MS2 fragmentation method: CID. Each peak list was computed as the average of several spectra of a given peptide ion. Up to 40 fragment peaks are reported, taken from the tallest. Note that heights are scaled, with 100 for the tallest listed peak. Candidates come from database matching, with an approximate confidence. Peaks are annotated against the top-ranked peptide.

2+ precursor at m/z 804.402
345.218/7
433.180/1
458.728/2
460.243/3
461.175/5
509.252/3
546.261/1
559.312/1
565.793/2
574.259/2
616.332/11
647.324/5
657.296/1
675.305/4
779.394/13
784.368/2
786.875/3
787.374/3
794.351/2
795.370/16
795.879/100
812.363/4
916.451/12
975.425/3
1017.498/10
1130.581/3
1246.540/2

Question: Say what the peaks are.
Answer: y3 +IGR = 345.218; y4 +D = 460.243; y5 +V = 559.312; y6 +G = 616.332; y7 +Y = 779.394; y8 +H = 916.451; y8^2 = 458.728; y9 +T = 1017.498; y9^2 = 509.252; y10 +L = 1130.581; y10^2 = 565.793; y11^2 +Y = 647.324; b3-17 = 461.175; b4-17 = 574.259; b5-17 = 675.305; b6-17 = 812.363; b7-17 = 975.425; b10-17 = 1246.540; parent-17^2 = 795.879

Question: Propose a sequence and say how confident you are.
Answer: QWYLTHYGVDIGR - 99%

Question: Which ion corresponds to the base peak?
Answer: Peak at m/z 795.879, assigned parent-17^2: the whole peptide after loss of ammonia.

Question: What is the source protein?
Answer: Small ribosomal subunit protein eS8 (RPS8, Q08069), residues 112 to 124.